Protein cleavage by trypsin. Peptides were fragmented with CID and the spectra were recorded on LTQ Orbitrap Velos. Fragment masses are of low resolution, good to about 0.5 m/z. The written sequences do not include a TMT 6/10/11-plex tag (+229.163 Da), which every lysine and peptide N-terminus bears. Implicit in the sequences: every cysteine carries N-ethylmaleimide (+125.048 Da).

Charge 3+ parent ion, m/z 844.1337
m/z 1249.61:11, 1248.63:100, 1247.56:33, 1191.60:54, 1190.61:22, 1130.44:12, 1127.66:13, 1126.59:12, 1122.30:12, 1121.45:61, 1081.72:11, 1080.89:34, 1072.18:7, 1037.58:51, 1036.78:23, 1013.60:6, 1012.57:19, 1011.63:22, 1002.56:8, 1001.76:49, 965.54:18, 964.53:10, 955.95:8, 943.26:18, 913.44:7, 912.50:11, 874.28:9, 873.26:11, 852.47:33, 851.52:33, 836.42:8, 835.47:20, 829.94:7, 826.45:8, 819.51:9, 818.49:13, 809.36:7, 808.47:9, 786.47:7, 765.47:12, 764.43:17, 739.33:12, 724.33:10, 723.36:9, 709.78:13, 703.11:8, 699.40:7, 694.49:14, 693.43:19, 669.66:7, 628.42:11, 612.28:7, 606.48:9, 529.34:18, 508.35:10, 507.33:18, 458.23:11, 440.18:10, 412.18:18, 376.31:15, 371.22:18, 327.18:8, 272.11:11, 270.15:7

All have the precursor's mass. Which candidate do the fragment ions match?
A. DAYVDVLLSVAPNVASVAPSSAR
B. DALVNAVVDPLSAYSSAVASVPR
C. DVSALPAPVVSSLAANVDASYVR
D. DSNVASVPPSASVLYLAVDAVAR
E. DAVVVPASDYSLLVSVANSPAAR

Best fit: B
In terms of matched b and y ions, the counts are 2 for A, 14 for B, 2 for C, 1 for D and 1 for E.

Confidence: firm, 99%
Fragment annotation: 272.11: y2 | 371.22: y3 | 458.23: y4 | 529.34: y5 or b3 | 628.42: y6 or b4 | 699.40: y7 | 703.11: y14++ | 786.47: y8 | 829.94: b14++ | 873.26: b15++ | 912.50: b7 | 913.44: b7 iso1 | 943.26: b17-H2O++ or y19-H2O++ | 1001.76: y20++ or b18++ | 1011.63: b8 | 1080.89: b20++ | 1121.45: b21-H2O++ | 1126.59: b9 | 1130.44: b21++